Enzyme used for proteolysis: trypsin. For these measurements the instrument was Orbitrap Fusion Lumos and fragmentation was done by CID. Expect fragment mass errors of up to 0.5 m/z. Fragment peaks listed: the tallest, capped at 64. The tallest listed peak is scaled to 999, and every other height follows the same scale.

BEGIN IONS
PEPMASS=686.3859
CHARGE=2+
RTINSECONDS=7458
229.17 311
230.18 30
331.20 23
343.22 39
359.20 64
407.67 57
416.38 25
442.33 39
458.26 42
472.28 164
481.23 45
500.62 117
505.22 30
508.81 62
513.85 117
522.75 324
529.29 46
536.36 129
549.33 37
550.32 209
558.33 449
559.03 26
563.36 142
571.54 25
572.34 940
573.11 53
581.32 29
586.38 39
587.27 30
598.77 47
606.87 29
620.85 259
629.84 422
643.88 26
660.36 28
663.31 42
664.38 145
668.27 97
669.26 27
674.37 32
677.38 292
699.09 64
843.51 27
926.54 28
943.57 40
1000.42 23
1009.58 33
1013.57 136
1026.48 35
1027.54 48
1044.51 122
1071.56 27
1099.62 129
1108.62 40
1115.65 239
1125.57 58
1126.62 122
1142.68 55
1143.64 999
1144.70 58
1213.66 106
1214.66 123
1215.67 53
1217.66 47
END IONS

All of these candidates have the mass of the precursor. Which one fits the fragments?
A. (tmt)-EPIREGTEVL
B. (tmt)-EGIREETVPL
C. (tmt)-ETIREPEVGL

Which one? B, (tmt)-EGIREETVPL. b and y ions with a match: 5 for A, 15 for B and 5 for C.

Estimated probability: 0.99
Peak annotations:
* 1143.64 = b8
* 572.34 = b8++
* 558.33 = y5
* 522.75 = b7++
* 229.17 = y2
* 677.38 = p-H2O++
* 620.85 = b9++
* 1115.65 = a8
* 472.28 = b6++
* 563.36 = b8-H2O++
* 1013.57 = y9
* 1044.51 = b7
* 1126.62 = b8-NH3
* 668.27 = b4-NH3
* 359.20 = b1
* 1125.57 = b8-H2O
* 1144.70 = b8 iso1
* 1027.54 = b7-NH3
* 529.29 = b3
* 943.57 = b6
* 1026.48 = b7-H2O
* 926.54 = b6-NH3
* 843.51 = y7
* 416.38 = b2
* 331.20 = a1